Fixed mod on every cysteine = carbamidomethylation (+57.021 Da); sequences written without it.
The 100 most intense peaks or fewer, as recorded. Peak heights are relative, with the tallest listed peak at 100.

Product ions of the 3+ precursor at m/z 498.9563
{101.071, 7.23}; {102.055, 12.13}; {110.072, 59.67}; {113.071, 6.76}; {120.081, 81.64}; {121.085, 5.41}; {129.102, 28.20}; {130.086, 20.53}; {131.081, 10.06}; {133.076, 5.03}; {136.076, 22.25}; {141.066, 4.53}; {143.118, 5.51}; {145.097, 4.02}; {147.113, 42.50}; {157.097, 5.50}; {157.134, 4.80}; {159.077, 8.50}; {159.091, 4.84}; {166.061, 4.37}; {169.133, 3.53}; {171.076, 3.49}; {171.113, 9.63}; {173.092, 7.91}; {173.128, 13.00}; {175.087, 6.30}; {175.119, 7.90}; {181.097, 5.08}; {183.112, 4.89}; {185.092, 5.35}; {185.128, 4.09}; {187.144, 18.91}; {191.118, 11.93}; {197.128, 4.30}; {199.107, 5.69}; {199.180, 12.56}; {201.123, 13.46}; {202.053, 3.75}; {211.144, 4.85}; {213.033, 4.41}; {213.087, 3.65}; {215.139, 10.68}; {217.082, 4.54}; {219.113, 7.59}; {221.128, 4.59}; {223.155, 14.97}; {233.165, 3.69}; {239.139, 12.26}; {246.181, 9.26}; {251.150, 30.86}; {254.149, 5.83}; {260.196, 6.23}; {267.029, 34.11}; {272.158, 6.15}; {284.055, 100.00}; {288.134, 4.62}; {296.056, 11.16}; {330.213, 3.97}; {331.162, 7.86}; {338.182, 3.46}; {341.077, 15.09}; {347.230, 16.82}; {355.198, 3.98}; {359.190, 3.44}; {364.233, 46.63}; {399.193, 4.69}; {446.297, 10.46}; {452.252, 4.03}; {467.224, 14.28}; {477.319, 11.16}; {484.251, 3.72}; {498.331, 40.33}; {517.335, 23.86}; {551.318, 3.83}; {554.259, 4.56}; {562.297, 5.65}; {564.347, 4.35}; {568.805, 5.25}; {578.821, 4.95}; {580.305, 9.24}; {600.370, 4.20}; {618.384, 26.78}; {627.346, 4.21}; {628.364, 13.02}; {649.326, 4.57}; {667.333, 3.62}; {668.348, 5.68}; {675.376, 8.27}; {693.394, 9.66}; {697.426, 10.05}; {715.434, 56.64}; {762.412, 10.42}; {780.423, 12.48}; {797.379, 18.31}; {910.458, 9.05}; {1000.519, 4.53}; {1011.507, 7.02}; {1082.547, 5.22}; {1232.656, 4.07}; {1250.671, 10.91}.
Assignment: ILHISESPTAVTVK
Match confidence: 0.99
Formula: C67H115N17O21 | Error: +1.2 ppm | Share of listed intensity explained: 39% | Bonds covered: 11 of 13 | Protein match: Leucine-rich repeat-containing protein 47 (lrrc47, A8WFY2) | Residues: 302-315 | Stretches of unproven order: I1-H3
Annotated peaks:
110.072  immonium H
715.434  y7
364.233  b3
147.113  y1
129.102  y1-H2O
618.384  y6
517.335  y5
130.086  y1-NH3
347.230  y3
467.224  int. HISE
199.180  a2
780.423  b7
102.055  immonium E
477.319  b4
1250.671  y12-H2O
215.139  y4-NH3^2
446.297  y4
762.412  b7-H2O
697.426  y7-H2O
693.394  b6
246.181  y2
675.376  b6-H2O
272.158  int. TAV
254.149  int. TAV-H2O
564.347  b5
600.370  y6-H2O
338.182  int. HIS

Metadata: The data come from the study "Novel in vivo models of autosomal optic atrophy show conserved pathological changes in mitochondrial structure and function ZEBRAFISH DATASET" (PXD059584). The origin of the sample is Danio rerio. The sample: material: larval heads. Protease for the digest: trypsin. The mass spectrometer was Q Exactive. The software merged each recognised isotope cluster into one peak at charge 1.